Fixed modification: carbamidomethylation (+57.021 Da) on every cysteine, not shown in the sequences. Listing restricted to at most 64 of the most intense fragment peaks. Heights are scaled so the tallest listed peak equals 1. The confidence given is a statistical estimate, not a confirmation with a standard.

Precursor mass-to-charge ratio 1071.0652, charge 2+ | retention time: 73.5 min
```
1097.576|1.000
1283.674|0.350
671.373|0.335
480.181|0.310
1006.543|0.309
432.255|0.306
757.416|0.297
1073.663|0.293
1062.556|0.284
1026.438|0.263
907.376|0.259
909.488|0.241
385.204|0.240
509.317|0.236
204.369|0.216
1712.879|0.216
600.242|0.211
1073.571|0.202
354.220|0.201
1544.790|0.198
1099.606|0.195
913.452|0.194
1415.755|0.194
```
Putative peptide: ASVLASDITSVGNSLFFLGSR
Estimated confidence: 0.90
Formula: C95H153N25O31; Precursor mass error: -0.3 ppm; Share of listed intensity explained: 44%
Fragment ions:
- y(10), 1097.58
- y(12), 1283.67
- y(4), 432.26
- b(8), 757.42
- precursor-17^2+, 1062.56
- y(8)-17, 909.49
- b(16)-18, 1544.79
- b(15), 1415.76

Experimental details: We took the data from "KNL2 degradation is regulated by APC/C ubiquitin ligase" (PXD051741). Material from Arabidopsis thaliana was analysed. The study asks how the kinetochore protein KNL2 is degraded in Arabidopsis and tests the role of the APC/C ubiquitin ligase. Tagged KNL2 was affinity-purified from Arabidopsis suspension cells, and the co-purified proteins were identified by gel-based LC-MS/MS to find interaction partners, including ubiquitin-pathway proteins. Sample conditions: extract: IgG bead affinity purification, in-gel tryptic digest. Protease: trypsin. The spectra were recorded on maXis.